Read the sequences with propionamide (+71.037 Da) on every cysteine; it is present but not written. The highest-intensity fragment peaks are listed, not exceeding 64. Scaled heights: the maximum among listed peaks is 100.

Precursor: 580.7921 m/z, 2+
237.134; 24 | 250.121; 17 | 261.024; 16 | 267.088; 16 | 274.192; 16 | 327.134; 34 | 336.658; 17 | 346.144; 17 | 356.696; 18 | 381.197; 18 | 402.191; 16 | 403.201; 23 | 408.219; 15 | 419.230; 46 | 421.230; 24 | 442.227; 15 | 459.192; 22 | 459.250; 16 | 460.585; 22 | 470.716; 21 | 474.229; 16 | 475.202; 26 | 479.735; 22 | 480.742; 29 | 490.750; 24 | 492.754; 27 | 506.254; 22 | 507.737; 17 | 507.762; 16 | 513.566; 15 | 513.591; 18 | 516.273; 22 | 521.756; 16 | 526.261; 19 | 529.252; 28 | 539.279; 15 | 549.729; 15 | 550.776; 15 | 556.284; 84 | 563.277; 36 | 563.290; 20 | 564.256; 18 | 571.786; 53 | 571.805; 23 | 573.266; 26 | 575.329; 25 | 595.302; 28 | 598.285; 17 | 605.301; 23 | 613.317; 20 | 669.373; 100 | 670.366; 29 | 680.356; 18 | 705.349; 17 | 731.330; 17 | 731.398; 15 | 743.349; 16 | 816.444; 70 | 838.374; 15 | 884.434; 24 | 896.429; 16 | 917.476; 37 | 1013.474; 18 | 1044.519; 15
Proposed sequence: ENTFIHNTGK
Chance of being right: 99%
Could also be: nothing close
Modified residues: none | Molecular formula: C50H77N15O17 | Calculated mass: 1159.5622 Da | Precursor error: +6.4 ppm | Explained intensity: 37% | Protein: Receptor-type tyrosine-protein phosphatase zeta (PTPRZ1, P23471) | Residues: 91-100
Peak labels: 327.134 is b_3-H2O+, 402.191 is y_4-NH3+, 419.230 is y_4+, 459.250 is y_8++, 470.716 is b_8-NH3++, 507.737 is b_9++, 507.762 is y_9-NH3++, 516.273 is y_9++, 556.284 is y_5+, 571.786 is precursor-H2O++, 605.301 is b_5+, 669.373 is y_6+, 816.444 is y_7+, 838.374 is b_7-H2O+, 917.476 is y_8+

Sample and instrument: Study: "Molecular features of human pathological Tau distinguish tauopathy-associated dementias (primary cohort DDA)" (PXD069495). The biological source of the sample is Homo sapiens. Sample conditions: material: cerebral cortex; clinical group: Alzheimer disease; extract: sarkosyl-insoluble fraction. The digest was prepared with trypsin. Note that the instrument was timsTOF Pro.